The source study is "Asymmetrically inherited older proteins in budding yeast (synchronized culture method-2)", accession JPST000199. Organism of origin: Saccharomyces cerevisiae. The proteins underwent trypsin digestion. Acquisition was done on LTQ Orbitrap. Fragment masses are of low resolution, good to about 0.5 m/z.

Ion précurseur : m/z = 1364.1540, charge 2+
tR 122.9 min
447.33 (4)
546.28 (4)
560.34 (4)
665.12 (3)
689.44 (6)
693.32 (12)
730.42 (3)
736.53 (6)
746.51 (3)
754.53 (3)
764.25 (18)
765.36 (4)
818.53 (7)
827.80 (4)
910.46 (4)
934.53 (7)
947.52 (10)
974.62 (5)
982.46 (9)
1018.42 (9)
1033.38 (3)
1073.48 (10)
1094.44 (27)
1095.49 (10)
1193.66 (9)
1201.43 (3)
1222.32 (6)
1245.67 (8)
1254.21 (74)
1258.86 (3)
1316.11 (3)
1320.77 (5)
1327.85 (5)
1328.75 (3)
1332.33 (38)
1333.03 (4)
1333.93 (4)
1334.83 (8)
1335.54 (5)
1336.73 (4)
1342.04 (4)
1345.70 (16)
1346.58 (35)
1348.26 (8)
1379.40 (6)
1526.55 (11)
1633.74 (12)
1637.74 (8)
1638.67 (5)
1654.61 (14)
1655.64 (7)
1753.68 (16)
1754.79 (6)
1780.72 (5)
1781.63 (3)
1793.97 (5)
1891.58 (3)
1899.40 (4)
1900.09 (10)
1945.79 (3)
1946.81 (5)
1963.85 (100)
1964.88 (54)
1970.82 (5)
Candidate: GYPEVFAPIVQM[+15.9949]WVFEEEINGEK
Est. probability: 99%
Modified residues: oxidation on M12 | Formula: C127H183N27O38S | Intensity explained: 67% | Bonds covered: 13 of 22 | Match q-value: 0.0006 | Protein: Glycerol-3-phosphate dehydrogenase [NAD(+)] 1 (GPD1, Q00055) | Position in protein: 59-81 | Organism: Saccharomyces cerevisiae | Observed mass: 2726.293 Da | Stretches of unproven order: P3-V5, P8-I9, M12-W13, I19-K23
Explained peaks:
- 560.34: y(5)
- 689.44: y(6)
- 947.52: y(8)
- 1094.44: y(9)
- 1193.66: y(10)
- 1526.55: y(12)
- 1654.61: y(13)
- 827.80: y(13)++
- 1753.68: y(14)
- 1963.85: y(16)
- 982.46: y(16)++
- 1018.42: y(17)++
- 1254.21: y(21)++
- 1335.54: y(22)++
- 546.28: b(5)
- 693.32: b(6)
- 764.25: b(7)
- 1073.48: b(10)
- 1201.43: b(11)
- 1633.74: b(14)
- 1780.72: b(15)
- 1637.74: y(13)-NH3
- 1945.79: y(16)-H2O
- 1946.81: y(16)-NH3
- 765.36: b(7) M+1
- 1095.49: y(9) M+1
- 1638.67: y(13)-NH3 M+1
- 1655.64: y(13) M+1
- 1754.79: y(14) M+1
- 1781.63: b(15) M+1
- 1964.88: y(16) M+1